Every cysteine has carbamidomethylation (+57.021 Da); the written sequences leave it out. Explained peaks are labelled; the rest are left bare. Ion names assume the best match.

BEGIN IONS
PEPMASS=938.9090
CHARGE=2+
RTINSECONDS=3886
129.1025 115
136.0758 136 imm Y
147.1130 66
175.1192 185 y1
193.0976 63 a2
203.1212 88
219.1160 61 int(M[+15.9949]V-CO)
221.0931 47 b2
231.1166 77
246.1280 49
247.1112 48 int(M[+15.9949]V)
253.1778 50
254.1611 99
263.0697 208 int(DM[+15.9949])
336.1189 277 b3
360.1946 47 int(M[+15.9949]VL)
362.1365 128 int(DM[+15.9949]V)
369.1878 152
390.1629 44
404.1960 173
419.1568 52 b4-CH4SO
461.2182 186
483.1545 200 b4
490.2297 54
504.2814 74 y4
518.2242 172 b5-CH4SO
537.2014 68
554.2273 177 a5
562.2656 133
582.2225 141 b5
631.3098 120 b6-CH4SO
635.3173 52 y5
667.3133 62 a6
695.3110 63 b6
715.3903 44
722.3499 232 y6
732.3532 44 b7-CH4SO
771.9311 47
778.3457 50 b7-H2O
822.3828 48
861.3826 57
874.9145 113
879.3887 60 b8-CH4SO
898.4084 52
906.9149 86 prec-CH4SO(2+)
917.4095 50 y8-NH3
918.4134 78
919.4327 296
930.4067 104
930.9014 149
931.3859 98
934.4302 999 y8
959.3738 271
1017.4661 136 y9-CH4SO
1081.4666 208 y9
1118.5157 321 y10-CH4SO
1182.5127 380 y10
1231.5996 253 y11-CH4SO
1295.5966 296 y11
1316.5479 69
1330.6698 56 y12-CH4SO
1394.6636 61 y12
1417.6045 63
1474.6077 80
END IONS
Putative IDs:
1. GYDM[+15.9949]VLTM[+15.9949]PDSMSLER (99%)
Chemical formula: C77H125N19O29S3; Calculated monoisotopic mass: 1875.8053 Da; Error: -1.0 ppm; Bonds covered: 11 of 15; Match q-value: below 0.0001; Residues whose order the peaks leave open: G1-Y2, P9-D10, S13-E15

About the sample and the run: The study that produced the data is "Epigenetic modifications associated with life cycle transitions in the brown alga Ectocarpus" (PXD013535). Sample origin: Ectocarpus siliculosus. Conditions of this sample: strain: Ec32; material: histones from isolated nuclei; extract: acid-extracted histones, SDS-PAGE gel band, protease digest. Proteins were cut into peptides with trypsin. Recorded with HCD fragmentation (instrument: Q Exactive HF-X).